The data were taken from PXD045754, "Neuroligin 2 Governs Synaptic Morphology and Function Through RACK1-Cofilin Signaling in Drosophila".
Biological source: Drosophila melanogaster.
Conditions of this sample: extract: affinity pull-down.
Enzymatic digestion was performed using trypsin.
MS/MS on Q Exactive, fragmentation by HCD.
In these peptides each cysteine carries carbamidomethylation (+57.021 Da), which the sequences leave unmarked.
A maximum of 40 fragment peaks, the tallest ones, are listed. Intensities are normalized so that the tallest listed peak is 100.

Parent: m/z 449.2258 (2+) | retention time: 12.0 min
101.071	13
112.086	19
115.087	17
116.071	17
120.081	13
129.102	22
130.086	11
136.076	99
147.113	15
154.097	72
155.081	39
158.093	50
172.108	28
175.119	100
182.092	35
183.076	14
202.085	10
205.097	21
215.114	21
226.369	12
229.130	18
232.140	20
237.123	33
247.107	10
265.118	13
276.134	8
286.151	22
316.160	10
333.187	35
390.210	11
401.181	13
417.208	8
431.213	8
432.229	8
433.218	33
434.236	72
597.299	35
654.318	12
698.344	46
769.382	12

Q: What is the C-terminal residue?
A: Arginine, R.

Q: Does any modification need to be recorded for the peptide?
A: No, none.

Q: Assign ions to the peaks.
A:
y1 +R: 175.119
y2 +G: 232.140
y3 +T: 333.187
y4 +T: 434.236
y5 +Y: 597.299
y6 +T: 698.344
y7 +A: 769.382
y1-NH3: 158.093
y2-NH3: 215.114
y3-NH3: 316.160
y4-NH3: 417.208
b2-H2O: 182.092
b2-NH3: 183.076
a1: 101.071
a2: 172.108
int TY-CO: 237.123
int TY-H2O: 247.107
int TY: 265.118
imm R-NH3: 112.086
imm Y: 136.076

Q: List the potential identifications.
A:
- QATYTTGR [99%]

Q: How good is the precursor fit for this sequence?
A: Theoretical m/z 449.2249; mass error +2.1 ppm.